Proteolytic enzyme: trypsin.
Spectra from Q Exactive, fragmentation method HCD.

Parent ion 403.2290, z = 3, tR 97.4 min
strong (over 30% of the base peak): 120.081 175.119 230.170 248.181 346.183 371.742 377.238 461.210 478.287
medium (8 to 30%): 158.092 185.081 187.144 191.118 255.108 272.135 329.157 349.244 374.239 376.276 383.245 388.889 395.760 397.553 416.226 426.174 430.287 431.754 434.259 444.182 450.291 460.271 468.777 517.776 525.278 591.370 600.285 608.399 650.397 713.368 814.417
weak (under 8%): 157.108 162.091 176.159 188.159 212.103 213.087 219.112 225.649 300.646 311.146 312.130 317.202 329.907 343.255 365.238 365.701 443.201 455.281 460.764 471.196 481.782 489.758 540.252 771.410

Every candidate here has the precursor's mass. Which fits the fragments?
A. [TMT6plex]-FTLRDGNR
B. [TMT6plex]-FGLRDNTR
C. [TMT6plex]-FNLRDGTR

Answer A: [TMT6plex]-FTLRDGNR. Matches (b and y ions) = 10 for A, 4 for B and 3 for C.

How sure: 0.99
Matched peaks: 120.081 -> imm F; 157.108 -> y1-H2O; 158.092 -> y1-NH3; 175.119 -> y1; 230.170 -> cleaved tag; 272.135 -> y2-NH3; 300.646 -> y5-NH3^2; 329.157 -> y3-NH3; 346.183 -> y3; 349.244 -> a1; 365.238 -> b4-H2O^2; 365.701 -> y6^2; 374.239 -> b4^2; 377.238 -> b1; 397.553 -> precursor-NH3^3; 416.226 -> y7^2; 431.754 -> b5^2; 443.201 -> y4-H2O; 444.182 -> y4-NH3; 450.291 -> a2; 461.210 -> y4; 478.287 -> b2; 591.370 -> b3; 600.285 -> y5-NH3; 713.368 -> y6-NH3; 814.417 -> y7-NH3